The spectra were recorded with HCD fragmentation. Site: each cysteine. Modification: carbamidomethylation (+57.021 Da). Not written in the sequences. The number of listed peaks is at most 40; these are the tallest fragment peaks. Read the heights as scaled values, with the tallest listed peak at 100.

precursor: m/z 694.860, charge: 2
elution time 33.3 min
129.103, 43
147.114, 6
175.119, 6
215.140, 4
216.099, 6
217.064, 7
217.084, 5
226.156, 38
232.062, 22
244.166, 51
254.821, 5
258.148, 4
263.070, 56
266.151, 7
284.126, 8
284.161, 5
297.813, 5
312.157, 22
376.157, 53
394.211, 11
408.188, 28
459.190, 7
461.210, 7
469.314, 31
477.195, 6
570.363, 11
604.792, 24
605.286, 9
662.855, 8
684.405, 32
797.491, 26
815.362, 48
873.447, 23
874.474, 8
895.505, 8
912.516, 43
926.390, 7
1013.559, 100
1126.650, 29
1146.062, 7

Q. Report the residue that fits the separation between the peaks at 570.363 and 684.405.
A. A residue mass of 114.043, that of asparagine (N), matches the observed gap of 114.042.

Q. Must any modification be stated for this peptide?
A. Yes. Modification(s): oxidation on M1.

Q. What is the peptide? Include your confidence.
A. M(ox)DITDINTPKPK
Conf.: 99%
Lower-ranked matches: nothing close

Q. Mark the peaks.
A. 129.103 [y1-H2O]; 147.114 [y1]; 215.140 [internal-IT]; 216.099 [internal-NT]; 217.084 [internal-TD]; 226.156 [y2-H2O]; 244.166 [y2]; 263.070 [b2]; 312.157 [b3-CH4SO]; 376.157 [b3]; 459.190 [b4-H2O]; 469.314 [y4]; 570.363 [y5]; 684.405 [y6]; 797.491 [y7]; 912.516 [y8]; 1013.559 [y9]; 1126.650 [y10]

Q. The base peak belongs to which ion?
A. The ion observed at m/z 1013.559 is y9. It represents the last 9 residues (TDINTPKPK), charge 1+.

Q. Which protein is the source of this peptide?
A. Neprilysin (MME, P08473), residues 8 to 19.

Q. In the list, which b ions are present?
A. b2 and b3.